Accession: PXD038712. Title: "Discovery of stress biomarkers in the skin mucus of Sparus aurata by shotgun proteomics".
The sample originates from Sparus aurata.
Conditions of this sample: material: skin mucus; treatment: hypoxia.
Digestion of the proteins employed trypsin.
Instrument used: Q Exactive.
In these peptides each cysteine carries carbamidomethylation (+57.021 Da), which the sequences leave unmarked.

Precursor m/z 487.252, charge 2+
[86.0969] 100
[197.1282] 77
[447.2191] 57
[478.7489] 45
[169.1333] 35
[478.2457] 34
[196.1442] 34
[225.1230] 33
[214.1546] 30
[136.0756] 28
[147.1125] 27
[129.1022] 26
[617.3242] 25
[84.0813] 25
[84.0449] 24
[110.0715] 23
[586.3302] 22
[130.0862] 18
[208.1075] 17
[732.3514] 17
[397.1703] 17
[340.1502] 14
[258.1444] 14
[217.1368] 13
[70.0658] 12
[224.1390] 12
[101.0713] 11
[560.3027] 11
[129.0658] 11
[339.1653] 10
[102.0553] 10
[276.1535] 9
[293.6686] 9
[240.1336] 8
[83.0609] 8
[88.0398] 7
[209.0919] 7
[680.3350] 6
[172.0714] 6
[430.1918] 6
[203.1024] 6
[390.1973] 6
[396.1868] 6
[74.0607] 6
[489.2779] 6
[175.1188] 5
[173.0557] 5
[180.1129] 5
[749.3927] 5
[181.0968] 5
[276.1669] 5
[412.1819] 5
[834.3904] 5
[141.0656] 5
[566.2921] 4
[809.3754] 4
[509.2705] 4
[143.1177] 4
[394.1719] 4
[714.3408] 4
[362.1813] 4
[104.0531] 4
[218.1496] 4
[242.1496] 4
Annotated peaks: y1 at 147.1125, y2 at 276.1535, y3 at 390.1973, y4 at 447.2191, y5 at 560.3027, y6 at 617.3242, y7 at 732.3514, b2 at 242.1496, y1-18 at 129.1022, y1-17 at 130.0862, y2-18 at 258.1444, y4-17 at 430.1918, y7-18 at 714.3408, b2-18 at 224.1390, b2-17 at 225.1230, b3-18 at 339.1653, b3-17 at 340.1502, b4-18 at 396.1868, b4-17 at 397.1703, b5-18 at 509.2705, b6-18 at 566.2921, b7-18 at 680.3350, b8-18 at 809.3754, a1 at 101.0713, a2 at 214.1546, p-18(2+) at 478.2457, int(GN) at 172.0714, int(DG) at 173.0557, immonium E-18 at 84.0449, immonium K-17 at 84.0813, immonium L/I at 86.0969, immonium D at 88.0398, immonium E at 102.0553
ID: QLDGLGNEK
Conf.: 99%
Calculated monoisotopic mass: 972.4876 Da; Intensity explained: 58%; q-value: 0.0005; Neutral mass: 972.489 Da; Residues the ladder does not order: Q1-L2